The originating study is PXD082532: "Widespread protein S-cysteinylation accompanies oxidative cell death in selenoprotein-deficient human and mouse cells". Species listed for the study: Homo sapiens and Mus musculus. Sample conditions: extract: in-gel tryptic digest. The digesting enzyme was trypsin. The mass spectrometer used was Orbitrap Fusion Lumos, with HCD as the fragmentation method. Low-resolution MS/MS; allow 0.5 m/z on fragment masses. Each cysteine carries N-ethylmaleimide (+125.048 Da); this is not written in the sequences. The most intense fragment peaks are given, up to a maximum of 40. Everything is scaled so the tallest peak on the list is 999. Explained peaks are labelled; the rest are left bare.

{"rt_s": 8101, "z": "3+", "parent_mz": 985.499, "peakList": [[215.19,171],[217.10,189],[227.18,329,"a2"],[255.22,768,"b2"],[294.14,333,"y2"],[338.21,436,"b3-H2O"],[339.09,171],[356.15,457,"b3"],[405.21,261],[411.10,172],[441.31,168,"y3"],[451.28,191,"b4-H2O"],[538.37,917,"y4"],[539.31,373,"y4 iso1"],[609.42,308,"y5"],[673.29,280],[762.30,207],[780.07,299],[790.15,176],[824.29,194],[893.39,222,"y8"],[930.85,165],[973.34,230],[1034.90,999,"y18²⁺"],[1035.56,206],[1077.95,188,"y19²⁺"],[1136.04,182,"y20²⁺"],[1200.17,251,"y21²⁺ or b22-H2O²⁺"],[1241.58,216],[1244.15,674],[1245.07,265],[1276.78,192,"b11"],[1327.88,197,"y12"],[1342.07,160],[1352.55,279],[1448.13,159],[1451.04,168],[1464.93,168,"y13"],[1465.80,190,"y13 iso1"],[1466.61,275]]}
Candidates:
1) [Acetyl]-VLTLSEDSPYETLHSFISNAVAPFFK: 90%
Mods: acetylation on the N-terminus
Molecular formula: C138H204N30O42
Monoisotopic mass: 2953.4749 Da
Observed mass: 2953.475 Da